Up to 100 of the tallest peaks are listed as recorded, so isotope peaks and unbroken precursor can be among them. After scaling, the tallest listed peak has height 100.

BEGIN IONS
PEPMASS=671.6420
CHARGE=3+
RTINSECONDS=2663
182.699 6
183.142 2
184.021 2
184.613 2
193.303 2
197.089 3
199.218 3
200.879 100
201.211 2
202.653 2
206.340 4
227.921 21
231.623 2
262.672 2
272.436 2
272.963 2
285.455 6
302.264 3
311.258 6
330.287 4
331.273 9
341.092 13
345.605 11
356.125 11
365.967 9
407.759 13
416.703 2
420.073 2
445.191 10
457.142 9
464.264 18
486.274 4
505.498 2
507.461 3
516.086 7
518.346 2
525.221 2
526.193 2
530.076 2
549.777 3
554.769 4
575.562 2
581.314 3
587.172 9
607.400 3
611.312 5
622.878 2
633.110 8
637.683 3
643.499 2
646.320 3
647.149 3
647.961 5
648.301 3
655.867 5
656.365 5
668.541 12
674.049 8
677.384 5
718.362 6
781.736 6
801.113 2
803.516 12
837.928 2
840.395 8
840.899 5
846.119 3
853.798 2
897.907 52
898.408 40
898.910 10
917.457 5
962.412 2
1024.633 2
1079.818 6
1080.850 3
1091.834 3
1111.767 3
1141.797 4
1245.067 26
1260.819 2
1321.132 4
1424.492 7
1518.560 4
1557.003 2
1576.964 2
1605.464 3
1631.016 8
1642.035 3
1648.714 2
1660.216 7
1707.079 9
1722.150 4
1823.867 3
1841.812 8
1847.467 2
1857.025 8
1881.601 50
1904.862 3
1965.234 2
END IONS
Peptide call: AFDDEDVIHVDGDVN[+0.9840]PVR
Confidence in the match: toss-up, 50%
Ions assigned:
- 554.769: y10 2+
- 611.312: y11 2+
- 647.961: y17 3+
- 648.301: y17 3+ isotope
- 718.362: y13 2+
- 840.395: y15 2+
- 840.899: y15 2+ isotope
- 897.907: y16 2+
- 898.408: y16 2+ isotope
- 898.910: y16 2+ 2nd isotope

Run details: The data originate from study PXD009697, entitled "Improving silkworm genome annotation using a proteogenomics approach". The sample under study is from Bombyx mori. Enzyme used for proteolysis: trypsin. Spectrometer: LTQ Orbitrap.